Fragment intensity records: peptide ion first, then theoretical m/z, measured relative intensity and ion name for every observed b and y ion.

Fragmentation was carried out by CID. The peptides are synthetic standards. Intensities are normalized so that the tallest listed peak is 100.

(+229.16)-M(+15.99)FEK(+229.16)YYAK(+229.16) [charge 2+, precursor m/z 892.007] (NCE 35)
376.276|64 <y(1)>
377.206|25 <b(1)>
387.223|3 <y(4)++>
447.313|70 <y(2)>
505.791|2 <b(4)++>
524.274|6 <b(2)>
565.852|100 <y(5)++>
587.323|6 <b(5)++>
610.376|50 <y(3)>
630.374|13 <y(6)++>
653.317|39 <b(3)>
668.854|8 <b(6)++>
704.373|81 <b(7)++>
773.440|71 <y(4)>
1010.575|34 <b(4)>
1130.697|70 <y(5)>
1173.638|29 <b(5)>
1259.740|30 <y(6)>
1336.701|34 <b(6)>
1406.808|44 <y(7)>
1407.738|80 <b(7)>

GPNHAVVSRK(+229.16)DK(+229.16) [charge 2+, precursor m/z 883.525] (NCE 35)
288.648|1 <b(6)++>
376.276|89 <y(1)>
381.698|1 <b(8)++>
459.749|2 <b(9)++>
477.220|1 <b(5)>
491.303|20 <y(2)>
576.289|2 <b(6)>
638.378|5 <b(10)++>
645.419|14 <y(7)++>
675.357|32 <b(7)>
749.467|41 <y(9)++>
762.389|3 <b(8)>
806.488|8 <y(10)++>
848.561|6 <y(3)>
855.015|52 <y(11)++>
918.490|2 <b(9)>
1004.662|2 <y(4)>
1091.694|25 <y(5)>
1190.762|1 <y(6)>
1275.748|22 <b(10)>
1360.868|2 <y(8)>
1390.775|100 <b(11)>
1611.969|17 <y(10)>

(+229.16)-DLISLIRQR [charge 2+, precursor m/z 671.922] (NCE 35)
286.685|2 <y(4)++>
303.178|4 <y(2)>
345.197|23 <b(1)>
386.743|2 <y(6)++>
458.281|10 <b(2)>
459.279|6 <y(3)>
499.827|100 <y(8)++>
520.837|9 <b(7)++>
571.365|14 <b(3)>
572.363|6 <y(4)>
584.866|12 <b(8)++>
658.397|3 <b(4)>
685.447|2 <y(5)>
771.481|7 <b(5)>
772.479|10 <y(6)>
884.565|7 <b(6)>
885.563|7 <y(7)>
998.647|23 <y(8)>
1040.667|6 <b(7)>
1168.725|13 <b(8)>

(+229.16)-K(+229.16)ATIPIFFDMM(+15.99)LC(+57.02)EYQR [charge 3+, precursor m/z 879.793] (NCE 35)
303.178|3 <y(2)>
329.736|3 <b(2)++>
380.260|16 <b(3)++>
436.802|50 <b(4)++>
466.241|13 <y(3)>
485.328|13 <b(5)++>
541.871|47 <b(6)++>
573.741|5 <y(8)++>
595.283|16 <y(4)>
615.405|45 <b(7)++>
658.465|3 <b(2)>
688.939|21 <b(8)++>
704.788|5 <y(10)++>
746.452|100 <b(9)++>
755.314|32 <y(5)>
759.513|11 <b(3)>
778.323|5 <y(11)++>
811.973|32 <b(10)++>
834.865|3 <y(12)++>
868.398|21 <y(6)>
872.597|11 <b(4)>
885.490|5 <b(11)++>
942.032|18 <b(12)++>
990.457|3 <y(15)++>
1015.434|16 <y(7)>
1022.048|13 <b(13)++>
1082.734|21 <b(6)>
1086.569|18 <b(14)++>
1146.474|24 <y(8)>
1168.101|5 <b(15)++>
1229.802|13 <b(7)>
1232.130|16 <b(16)++>
1261.501|18 <y(9)>
1376.871|3 <b(8)>
1408.569|13 <y(10)>
1491.898|8 <b(9)>
1555.638|11 <y(11)>
1765.775|13 <y(13)>

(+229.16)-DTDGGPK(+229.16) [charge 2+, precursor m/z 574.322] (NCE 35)
345.197|17 <b(1)>
376.276|12 <y(1)>
402.227|3 <y(6)++>
446.245|7 <b(2)>
473.328|14 <y(2)>
530.350|18 <y(3)>
561.272|100 <b(3)>
587.371|93 <y(4)>
618.293|6 <b(4)>
675.315|8 <b(5)>
702.398|9 <y(5)>
772.367|5 <b(6)>
803.446|16 <y(6)>

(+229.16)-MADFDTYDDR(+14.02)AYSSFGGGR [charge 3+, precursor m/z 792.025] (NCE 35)
346.183|2 <y(4)>
361.211|4 <b(1)>
432.248|3 <b(2)>
493.252|2 <y(5)>
536.270|60 <y(10)++>
547.275|26 <b(3)>
580.284|100 <y(6)>
651.297|3 <y(12)++>
667.316|5 <y(7)>
694.343|3 <b(4)>
732.829|2 <y(13)++>
737.330|7 <b(10)++>
772.848|16 <b(11)++>
783.353|49 <y(14)++>
809.370|29 <b(5)>
830.379|6 <y(8)>
840.866|1 <y(15)++>
854.380|3 <b(12)++>
897.896|2 <b(13)++>
901.416|40 <y(9)>
910.418|4 <b(6)>
914.400|24 <y(16)++>
1007.432|8 <y(18)++>
1043.457|1 <b(16)++>
1071.533|2 <y(10)>
1073.481|11 <b(7)>
1188.508|23 <b(8)>
1303.535|5 <b(9)>

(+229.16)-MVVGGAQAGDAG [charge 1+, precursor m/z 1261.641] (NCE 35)
361.211|13 <b(1)>
460.279|70 <b(2)>
518.221|2 <y(6)>
559.348|89 <b(3)>
589.258|2 <y(7)>
616.369|43 <b(4)>
646.279|4 <y(8)>
673.390|49 <b(5)>
703.301|3 <y(9)>
744.428|66 <b(6)>
802.369|8 <y(10)>
872.486|100 <b(7)>
901.437|6 <y(11)>
943.523|50 <b(8)>
1000.545|15 <b(9)>
1115.572|91 <b(10)>
1186.609|18 <b(11)>

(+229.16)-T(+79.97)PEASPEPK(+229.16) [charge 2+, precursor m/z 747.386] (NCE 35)
376.276|5 <y(1)>
411.184|45 <b(1)>
473.328|41 <y(2)>
542.298|2 <y(8)++>
602.371|2 <y(3)>
637.280|8 <b(3)>
699.424|40 <y(4)>
708.317|11 <b(4)>
786.456|13 <y(5)>
795.349|3 <b(5)>
857.493|15 <y(6)>
892.401|1 <b(6)>
1021.444|13 <b(7)>
1083.588|100 <y(8)>

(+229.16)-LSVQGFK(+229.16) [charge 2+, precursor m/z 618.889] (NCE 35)
343.254|42 <b(1)>
376.276|36 <y(1)>
430.286|43 <b(2)>
447.766|1 <y(6)++>
523.344|17 <y(2)>
529.355|36 <b(3)>
580.366|58 <y(3)>
657.413|36 <b(4)>
708.424|54 <y(4)>
714.435|16 <b(5)>
807.493|33 <y(5)>
861.503|20 <b(6)>
894.525|100 <y(6)>

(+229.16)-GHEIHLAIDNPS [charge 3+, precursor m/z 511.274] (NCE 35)
203.103|9 <y(2)>
402.222|4 <b(5)++>
424.251|2 <b(2)>
432.173|2 <y(4)>
458.764|3 <b(6)++>
490.264|10 <y(9)++>
494.282|9 <b(7)++>
550.824|6 <b(8)++>
553.293|3 <b(3)>
608.338|8 <b(9)++>
665.359|100 <b(10)++>
666.377|26 <b(4)>

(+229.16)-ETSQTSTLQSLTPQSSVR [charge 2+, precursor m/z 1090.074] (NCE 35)
359.213|13 <b(1)>
361.219|1 <y(3)>
448.251|11 <y(4)>
460.260|13 <b(2)>
547.292|13 <b(3)>
576.310|1 <y(5)>
658.862|2 <y(12)++>
673.363|100 <y(6)>
675.351|34 <b(4)>
702.378|1 <y(13)++>
774.410|55 <y(7)>
776.399|31 <b(5)>
816.931|2 <y(15)++>
860.447|1 <y(16)++>
863.431|18 <b(6)>
887.495|35 <y(8)>
910.971|3 <y(17)++>
964.478|36 <b(7)>
974.527|53 <y(9)>
1077.562|16 <b(8)>
1102.585|30 <y(10)>
1205.621|42 <b(9)>
1215.669|28 <y(11)>
1292.653|22 <b(10)>
1316.717|20 <y(12)>
1403.749|30 <y(13)>
1405.737|32 <b(11)>
1504.797|31 <y(14)>
1506.785|66 <b(12)>
1632.855|4 <y(15)>
1719.887|14 <y(16)>
1731.896|1 <b(14)>
1818.928|3 <b(15)>
1820.935|10 <y(17)>
1905.960|1 <b(16)>

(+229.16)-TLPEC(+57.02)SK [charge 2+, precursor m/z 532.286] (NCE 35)
234.145|4 <y(2)>
262.113|1 <y(4)++>
310.639|1 <y(5)++>
331.218|3 <b(1)>
367.181|3 <y(6)++>
394.175|13 <y(3)>
444.302|25 <b(2)>
523.218|100 <y(4)>
541.355|2 <b(3)>
620.271|8 <y(5)>
670.397|26 <b(4)>
733.355|5 <y(6)>
830.428|14 <b(5)>
917.460|14 <b(6)>